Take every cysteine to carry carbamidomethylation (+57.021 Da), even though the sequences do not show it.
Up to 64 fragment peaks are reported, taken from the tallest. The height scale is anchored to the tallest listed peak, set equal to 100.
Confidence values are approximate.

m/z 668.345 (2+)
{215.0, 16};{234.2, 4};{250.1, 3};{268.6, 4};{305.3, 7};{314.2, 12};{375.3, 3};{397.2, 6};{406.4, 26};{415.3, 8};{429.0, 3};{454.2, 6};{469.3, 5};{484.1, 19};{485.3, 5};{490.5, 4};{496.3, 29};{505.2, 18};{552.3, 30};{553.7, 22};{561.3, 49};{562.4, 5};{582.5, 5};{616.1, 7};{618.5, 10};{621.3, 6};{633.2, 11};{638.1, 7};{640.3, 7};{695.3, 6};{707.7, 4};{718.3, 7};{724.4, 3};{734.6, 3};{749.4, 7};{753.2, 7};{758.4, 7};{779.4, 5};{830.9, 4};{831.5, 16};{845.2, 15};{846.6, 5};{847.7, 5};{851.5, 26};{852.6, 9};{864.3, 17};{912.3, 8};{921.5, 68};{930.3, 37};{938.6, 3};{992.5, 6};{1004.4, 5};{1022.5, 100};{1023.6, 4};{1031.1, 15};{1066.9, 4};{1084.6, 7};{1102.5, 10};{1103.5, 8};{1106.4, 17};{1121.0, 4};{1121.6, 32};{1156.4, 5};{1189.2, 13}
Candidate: DVVTGDMIVTASK 0.99
Explained intensity: 62%
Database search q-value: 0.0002
Protein: Methyl-accepting chemotaxis protein McpC (mcpC, P54576)
Protein positions: 154-166
Taxon: Bacillus subtilis
Neutral mass: 1334.675 Da
What each peak is:
215.0 → b2
234.2 → y2
305.3 → y3
314.2 → b3
375.3 → y7(2+)
397.2 → b4-18
406.4 → y4
415.3 → b4
454.2 → b5-18
505.2 → y5
552.3 → y11-18(2+)
561.3 → y11(2+)
618.5 → y6
718.3 → b7
749.4 → y7
831.5 → b8
864.3 → y8
912.3 → b9-18
921.5 → y9
930.3 → b9
1004.4 → y10-18
1022.5 → y10
1023.6 → y10 13C
1084.6 → b11-18
1102.5 → b11
1121.6 → y11

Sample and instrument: The sample originates from Bacillus subtilis subsp. subtilis str. 168. Conditions of this sample: strain: 168; material: cells; medium: LB; extract: anti-FLAG affinity pull-down, in-gel tryptic digest. enzyme=trypsin. What were the spectra measured on? Q Exactive Plus. MS2 resolution: low (0.5 m/z tolerance).